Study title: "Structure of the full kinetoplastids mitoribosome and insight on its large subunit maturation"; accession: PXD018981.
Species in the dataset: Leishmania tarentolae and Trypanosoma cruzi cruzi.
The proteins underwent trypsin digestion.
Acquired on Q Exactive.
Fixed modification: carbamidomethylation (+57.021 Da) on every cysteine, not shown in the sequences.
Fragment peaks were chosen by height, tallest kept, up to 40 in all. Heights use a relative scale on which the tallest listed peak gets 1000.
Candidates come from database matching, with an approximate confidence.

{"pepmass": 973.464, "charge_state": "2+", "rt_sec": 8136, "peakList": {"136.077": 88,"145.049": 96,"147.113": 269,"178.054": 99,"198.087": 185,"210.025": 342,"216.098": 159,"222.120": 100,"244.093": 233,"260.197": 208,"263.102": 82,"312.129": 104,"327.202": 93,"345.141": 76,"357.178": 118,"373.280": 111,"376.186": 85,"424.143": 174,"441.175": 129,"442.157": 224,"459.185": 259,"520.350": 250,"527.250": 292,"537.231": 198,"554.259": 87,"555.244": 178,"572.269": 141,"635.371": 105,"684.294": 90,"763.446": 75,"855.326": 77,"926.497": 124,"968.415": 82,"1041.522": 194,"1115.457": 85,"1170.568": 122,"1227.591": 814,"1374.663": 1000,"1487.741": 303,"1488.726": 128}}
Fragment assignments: 147.113 y_1, 260.197 y_2, 373.280 y_3, 520.350 y_4, 635.371 y_5, 926.497 y_7, 1041.522 y_8, 1170.568 y_9, 1227.591 y_10, 1374.663 y_11, 1487.741 y_12, 216.098 b_3, 459.185 b_5, 572.269 b_6, 198.087 b_3-H2O, 312.129 b_4-H2O, 441.175 b_5-H2O, 442.157 b_5-NH3, 554.259 b_6-H2O, 555.244 b_6-NH3, 244.093 int(NE), 263.102 int(DF), 345.141 int(TNE), 357.178 int(NEL), 376.186 int(DFL), 136.077 imm(Y)
Potential peptides:
#1 GGTNELFGEDYQDFLLK: 0.99
Mods: none; Chemical formula: C88H128N20O30; Explained intensity: 75%; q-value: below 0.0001; Protein match: Rhodanese domain-containing protein (LtaPh_3035700, A0A640KTV9); Position in protein: 164-180; Measured neutral mass: 1944.913 Da; Order not shown by the fragments: G1-T3, N4-E5, Y11-Q12